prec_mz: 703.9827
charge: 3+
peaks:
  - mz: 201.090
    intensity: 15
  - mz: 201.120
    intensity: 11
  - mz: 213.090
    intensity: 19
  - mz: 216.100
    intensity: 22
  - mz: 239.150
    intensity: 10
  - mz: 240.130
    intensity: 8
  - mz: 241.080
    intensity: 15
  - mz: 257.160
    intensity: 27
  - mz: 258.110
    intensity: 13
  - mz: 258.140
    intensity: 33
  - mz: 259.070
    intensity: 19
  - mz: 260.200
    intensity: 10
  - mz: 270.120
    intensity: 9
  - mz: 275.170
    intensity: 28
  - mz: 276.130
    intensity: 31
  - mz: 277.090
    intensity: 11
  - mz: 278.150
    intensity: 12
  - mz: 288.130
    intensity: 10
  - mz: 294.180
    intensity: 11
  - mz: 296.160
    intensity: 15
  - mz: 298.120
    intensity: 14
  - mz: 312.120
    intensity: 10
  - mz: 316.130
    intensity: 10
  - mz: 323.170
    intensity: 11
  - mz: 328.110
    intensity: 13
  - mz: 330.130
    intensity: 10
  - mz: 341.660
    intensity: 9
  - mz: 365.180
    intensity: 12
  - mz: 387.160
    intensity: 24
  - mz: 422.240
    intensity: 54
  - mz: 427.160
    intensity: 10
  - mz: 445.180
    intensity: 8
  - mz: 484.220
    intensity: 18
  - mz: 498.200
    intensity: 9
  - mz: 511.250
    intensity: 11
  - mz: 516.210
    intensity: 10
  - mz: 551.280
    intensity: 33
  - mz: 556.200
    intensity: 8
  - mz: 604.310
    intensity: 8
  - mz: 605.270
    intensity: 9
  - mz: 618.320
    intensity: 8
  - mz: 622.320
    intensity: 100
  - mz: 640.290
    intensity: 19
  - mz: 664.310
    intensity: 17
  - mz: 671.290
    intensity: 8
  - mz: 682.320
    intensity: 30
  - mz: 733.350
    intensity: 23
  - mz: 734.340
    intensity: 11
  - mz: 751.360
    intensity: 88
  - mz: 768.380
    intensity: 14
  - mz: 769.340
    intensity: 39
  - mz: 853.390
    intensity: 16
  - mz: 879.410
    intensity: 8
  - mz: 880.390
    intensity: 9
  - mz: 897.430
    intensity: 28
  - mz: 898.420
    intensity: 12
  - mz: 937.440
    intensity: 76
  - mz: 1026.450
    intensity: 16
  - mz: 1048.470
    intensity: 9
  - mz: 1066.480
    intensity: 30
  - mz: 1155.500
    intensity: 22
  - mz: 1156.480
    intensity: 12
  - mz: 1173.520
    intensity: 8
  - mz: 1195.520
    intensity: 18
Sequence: EM[Oxidation]KPPTSQEEWEAEFQK
Reliability: highly likely
Elemental formula: C92H136N22O33S
Theoretical neutral mass: 2108.9361 Da
Mass error: -4.6 ppm
Explained intensity: 70%
Cleavages seen: 10 of 16
Protein match: COX15 homolog, cytochrome c oxidase assembly protein (Yeast), isoform CRA_a (Cox15, A6JHD6)
Protein positions: 111-127
Assignments:
257.160: y2-H2O
258.110: internal QE
258.140: y2-NH3
259.070: b2-H2O
275.170: y2
277.090: b2
278.150: internal PPT-H2O
296.160: internal PPT
298.120: internal EW-H2O
312.120: internal EAE-H2O
316.130: internal EW
330.130: internal EAE
341.660: b6-H2O++
422.240: y3
484.220: b4-H2O
511.250: internal PPTSQ
516.210: internal EWEA
551.280: y4
604.310: y5-H2O
622.320: y5
640.290: internal PPTSQE
671.290: b11-H2O++
682.320: b6-H2O
733.350: y6-H2O
734.340: y6-NH3
751.360: y6
769.340: b7-H2O
853.390: y14++
937.440: y7
1026.450: b9-H2O
1048.470: y8-H2O
1066.480: y8
1155.500: b10-H2O
1156.480: b10-NH3
1173.520: b10
1195.520: y9

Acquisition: This one is from Rattus norvegicus. Digested with trypsin. The data come from Q Exactive HF-X.